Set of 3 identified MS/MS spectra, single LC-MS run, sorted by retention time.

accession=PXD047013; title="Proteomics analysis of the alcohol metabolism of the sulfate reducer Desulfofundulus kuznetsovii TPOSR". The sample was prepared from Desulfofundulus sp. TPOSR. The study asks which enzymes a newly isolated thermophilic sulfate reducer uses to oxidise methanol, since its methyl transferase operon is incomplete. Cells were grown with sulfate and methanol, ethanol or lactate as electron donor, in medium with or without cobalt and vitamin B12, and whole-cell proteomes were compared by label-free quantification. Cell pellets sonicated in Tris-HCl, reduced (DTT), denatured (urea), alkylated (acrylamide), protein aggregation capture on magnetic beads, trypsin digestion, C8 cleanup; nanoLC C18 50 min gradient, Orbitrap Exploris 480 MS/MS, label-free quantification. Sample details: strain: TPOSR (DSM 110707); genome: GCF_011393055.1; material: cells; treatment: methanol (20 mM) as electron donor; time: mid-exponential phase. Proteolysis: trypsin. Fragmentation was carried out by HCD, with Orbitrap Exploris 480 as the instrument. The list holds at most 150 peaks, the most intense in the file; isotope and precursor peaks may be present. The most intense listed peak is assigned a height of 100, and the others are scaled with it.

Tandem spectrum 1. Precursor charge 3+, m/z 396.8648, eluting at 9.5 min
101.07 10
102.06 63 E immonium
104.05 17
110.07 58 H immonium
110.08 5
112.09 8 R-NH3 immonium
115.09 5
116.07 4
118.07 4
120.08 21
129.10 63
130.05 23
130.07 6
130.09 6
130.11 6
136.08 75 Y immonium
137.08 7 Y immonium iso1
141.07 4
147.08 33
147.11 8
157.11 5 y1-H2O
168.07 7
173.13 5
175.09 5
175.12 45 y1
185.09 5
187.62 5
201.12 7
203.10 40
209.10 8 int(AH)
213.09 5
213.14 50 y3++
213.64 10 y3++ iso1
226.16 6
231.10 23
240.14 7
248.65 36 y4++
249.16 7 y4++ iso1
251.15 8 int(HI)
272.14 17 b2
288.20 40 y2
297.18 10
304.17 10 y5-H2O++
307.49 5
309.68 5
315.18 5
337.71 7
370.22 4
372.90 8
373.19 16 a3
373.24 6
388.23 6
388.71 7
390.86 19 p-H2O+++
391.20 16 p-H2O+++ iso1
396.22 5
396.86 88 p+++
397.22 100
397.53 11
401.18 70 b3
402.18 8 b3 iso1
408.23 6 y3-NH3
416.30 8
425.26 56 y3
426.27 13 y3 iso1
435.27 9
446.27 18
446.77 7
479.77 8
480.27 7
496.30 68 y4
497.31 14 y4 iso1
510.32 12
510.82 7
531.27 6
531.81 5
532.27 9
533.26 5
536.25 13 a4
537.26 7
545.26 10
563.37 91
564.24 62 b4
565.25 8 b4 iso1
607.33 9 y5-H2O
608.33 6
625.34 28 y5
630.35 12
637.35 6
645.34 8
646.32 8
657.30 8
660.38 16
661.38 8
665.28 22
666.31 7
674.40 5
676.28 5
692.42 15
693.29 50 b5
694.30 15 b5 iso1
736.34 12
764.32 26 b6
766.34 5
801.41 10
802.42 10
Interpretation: RDEYEAHIR (confident, 99%)
Calculated monoisotopic mass: 1187.5683 Da; Precursor error: +3.6 ppm; Intensity explained: 54%; Bonds covered: 7 of 8; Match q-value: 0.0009; Neutral mass: 1187.573 Da

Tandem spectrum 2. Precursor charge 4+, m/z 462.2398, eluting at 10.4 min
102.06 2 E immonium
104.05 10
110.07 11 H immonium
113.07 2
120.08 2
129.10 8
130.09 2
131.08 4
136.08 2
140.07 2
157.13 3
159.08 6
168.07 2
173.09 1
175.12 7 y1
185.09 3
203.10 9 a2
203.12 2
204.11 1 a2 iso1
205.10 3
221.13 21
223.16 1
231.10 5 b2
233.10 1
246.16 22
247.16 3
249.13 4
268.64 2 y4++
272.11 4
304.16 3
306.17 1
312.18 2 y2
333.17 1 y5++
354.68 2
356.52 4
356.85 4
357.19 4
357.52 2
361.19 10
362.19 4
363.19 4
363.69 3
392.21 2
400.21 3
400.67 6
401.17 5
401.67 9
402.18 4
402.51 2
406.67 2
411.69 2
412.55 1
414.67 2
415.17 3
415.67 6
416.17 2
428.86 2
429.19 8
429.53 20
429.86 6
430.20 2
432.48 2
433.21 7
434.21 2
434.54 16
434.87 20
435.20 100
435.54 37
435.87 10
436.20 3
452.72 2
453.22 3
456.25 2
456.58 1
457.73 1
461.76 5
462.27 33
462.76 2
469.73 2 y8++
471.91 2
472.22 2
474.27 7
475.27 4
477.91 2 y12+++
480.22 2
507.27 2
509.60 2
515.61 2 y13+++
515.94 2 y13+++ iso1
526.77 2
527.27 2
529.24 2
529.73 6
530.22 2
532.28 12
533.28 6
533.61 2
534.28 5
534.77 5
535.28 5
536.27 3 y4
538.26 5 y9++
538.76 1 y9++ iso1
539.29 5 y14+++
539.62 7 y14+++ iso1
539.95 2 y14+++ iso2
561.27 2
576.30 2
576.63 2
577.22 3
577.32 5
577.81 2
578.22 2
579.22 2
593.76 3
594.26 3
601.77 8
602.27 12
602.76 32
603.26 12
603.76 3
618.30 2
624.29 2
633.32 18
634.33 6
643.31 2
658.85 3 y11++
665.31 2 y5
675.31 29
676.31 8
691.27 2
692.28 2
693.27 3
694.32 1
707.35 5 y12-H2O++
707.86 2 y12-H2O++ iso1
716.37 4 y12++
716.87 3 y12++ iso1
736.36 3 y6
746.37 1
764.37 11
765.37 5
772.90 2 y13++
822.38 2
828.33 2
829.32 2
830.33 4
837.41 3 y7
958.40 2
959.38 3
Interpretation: TEALDKLHTTAESHHR (probable, 90%)
Calculated monoisotopic mass: 1844.9129 Da; Precursor error: +9.3 ppm; Intensity explained: 12%; Bonds covered: 12 of 15; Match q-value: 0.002; Neutral mass: 1844.930 Da

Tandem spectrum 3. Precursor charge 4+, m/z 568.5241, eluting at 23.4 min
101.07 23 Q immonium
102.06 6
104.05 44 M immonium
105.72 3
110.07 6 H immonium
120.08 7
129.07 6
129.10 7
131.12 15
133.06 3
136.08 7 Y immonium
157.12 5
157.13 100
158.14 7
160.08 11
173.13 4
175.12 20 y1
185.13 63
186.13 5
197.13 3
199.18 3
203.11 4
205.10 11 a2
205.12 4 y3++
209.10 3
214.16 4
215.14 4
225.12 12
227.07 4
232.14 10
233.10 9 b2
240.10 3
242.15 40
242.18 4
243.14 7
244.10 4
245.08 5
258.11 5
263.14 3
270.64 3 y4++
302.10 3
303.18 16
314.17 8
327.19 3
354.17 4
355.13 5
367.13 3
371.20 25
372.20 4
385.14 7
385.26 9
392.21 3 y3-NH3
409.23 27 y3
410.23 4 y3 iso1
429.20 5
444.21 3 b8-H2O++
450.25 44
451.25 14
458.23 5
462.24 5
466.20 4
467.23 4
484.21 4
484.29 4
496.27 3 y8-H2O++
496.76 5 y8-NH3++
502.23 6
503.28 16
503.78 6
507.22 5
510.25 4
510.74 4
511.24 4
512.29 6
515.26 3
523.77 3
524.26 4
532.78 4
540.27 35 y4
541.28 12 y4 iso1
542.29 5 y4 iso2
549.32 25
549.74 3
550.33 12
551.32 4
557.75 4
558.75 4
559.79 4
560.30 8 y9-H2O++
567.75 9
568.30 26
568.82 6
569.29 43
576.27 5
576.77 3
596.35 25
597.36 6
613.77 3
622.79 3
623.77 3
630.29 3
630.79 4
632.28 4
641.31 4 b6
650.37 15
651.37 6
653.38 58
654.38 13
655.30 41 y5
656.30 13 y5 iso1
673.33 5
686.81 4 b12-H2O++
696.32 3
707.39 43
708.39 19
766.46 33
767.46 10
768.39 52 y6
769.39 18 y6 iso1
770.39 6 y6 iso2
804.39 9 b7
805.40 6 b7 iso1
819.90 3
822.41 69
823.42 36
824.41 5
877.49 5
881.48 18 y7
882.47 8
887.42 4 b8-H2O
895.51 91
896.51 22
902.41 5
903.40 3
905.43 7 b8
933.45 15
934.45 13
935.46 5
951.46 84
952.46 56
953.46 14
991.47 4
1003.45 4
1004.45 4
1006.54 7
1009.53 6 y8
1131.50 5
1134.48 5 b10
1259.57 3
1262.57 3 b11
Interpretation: MTTVHAYTNDQQILDMPHR (confident, 99%)
Calculated monoisotopic mass: 2270.0572 Da; Precursor error: +4.4 ppm; Intensity explained: 23%; Bonds covered: 12 of 18; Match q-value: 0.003; Source protein: Glyceraldehyde-3-phosphate dehydrogenase (SAMN02745219_00590, A0A1M6C463); Neutral mass: 2270.067 Da